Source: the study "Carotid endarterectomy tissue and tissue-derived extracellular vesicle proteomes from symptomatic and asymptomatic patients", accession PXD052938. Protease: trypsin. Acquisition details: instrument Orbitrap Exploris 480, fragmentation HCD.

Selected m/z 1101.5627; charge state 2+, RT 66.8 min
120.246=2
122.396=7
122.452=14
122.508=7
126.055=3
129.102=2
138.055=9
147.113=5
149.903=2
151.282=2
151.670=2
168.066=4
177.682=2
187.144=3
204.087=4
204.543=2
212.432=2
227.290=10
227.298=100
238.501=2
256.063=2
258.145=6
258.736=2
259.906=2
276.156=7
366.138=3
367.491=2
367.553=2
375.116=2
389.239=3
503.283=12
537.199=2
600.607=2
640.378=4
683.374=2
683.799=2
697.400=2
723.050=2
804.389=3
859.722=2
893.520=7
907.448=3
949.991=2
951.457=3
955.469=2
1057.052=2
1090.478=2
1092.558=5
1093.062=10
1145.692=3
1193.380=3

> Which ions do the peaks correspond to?
129.102: y1-H2O | 147.113: y1 | 258.145: y2-H2O | 276.156: y2 | 389.239: y3 | 503.283: y4 | 640.378: b5 | 697.400: b6 | 804.389: y6 | 893.520: b8 | 907.448: b15^2 | 951.457: y7 | 955.469: b16-NH3^2 | 1092.558: precursor-H2O^2 | 1093.062: precursor-H2O^2 13C

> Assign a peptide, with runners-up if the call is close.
{"LREQLGPVTQEFWDNLEK": "very high"}

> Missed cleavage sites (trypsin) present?
The peptide has 1, after R2.

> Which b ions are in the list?
b5, b6, b8 and b15.